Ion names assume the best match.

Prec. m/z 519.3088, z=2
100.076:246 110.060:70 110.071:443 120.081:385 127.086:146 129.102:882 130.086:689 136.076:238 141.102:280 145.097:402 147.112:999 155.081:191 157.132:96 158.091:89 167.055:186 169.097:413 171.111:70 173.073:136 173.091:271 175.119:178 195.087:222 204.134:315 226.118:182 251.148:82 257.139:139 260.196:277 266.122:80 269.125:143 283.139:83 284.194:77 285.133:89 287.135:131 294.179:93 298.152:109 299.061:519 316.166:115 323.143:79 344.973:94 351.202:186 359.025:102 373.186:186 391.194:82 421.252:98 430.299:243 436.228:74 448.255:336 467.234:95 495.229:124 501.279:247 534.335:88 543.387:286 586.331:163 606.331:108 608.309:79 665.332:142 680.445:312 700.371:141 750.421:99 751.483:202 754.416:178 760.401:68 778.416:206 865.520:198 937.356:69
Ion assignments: 147.112 (y1 +K) | 260.196 (y2 +L) | 430.299 (y4 +GL) | 543.387 (y5 +L) | 680.445 (y6 +H) | 751.483 (y7 +A) | 865.520 (y8 +N) | 173.091 (b2 +AT) | 287.135 (b3 +N) | 495.229 (b5 +AH) | 608.309 (b6 +L) | 665.332 (b7 +G) | 778.416 (b8 +L) | 129.102 (y1-18) | 130.086 (y1-17) | 155.081 (b2-18) | 269.125 (b3-18) | 760.401 (b8-18) | 145.097 (a2) | 467.234 (a5) | 750.421 (a8) | 171.111 (int(LG)) | 251.148 (int(HL)) | 284.194 (int(LGL)) | 323.143 (int(NAH)) | 421.252 (int(HLGL)) | 436.228 (int(NAHL)) | 110.071 (H immonium)
Top candidate: ATNAHLGLLK
ID confidence: high, 99%
Modified residues: none | Calculated mass: 1036.6029 Da | Error: +0.1 ppm | Order not shown by the fragments: A1-T2

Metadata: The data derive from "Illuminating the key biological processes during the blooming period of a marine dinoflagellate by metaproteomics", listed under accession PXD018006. Biological source: Prorocentrum donghaiense. The sample: material: cells (field phytoplankton); setting: coastal sea, dinoflagellate bloom area; extract: tryptic peptides, high-pH reversed-phase fraction. The enzyme used for digestion was trypsin. Fragmentation: HCD; instrument: Q Exactive HF.